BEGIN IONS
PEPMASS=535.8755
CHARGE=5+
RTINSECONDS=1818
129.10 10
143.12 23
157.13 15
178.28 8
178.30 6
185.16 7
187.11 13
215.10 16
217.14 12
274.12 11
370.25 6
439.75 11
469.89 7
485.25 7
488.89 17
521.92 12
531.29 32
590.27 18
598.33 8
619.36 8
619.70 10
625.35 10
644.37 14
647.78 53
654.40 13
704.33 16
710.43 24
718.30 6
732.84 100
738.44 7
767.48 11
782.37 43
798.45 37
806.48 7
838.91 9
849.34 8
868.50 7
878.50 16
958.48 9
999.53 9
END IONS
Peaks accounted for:
187.11 a2
215.10 b2
469.89 y12+++
488.89 y13+++
521.92 y14+++
590.27 y10++
647.78 y11++
654.40 internal-PLKLAM
704.33 y12++
732.84 y13++
782.37 y14++
838.91 y15++
868.50 b8
999.53 b9
First choice: VDMPLKLAMIVGIDCYHDTTAGRR (90%)
Modified residues: none; Molecular formula: C115H191N33O34S3; Theoretical neutral mass: 2674.3393 Da; Precursor error: +0.7 ppm; Intensity explained: 51%; Bond coverage: 8 of 23; Protein: Piwi-like protein 1 (Piwil1, Q9JMB7); Organism: Mus musculus; Residues whose order the peaks leave open: V1-D2, M3-A8, C15-R24

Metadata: The biological source of the sample is Mus musculus. Sample details: material: chromatoid body from testis; genotype: control (Smg6 floxed, Ngn3-Cre negative); extract: DDX4 immunoprecipitation (chromatoid body isolation). The protease here was trypsin. Fragmentation by HCD; spectra measured on LTQ Orbitrap Elite.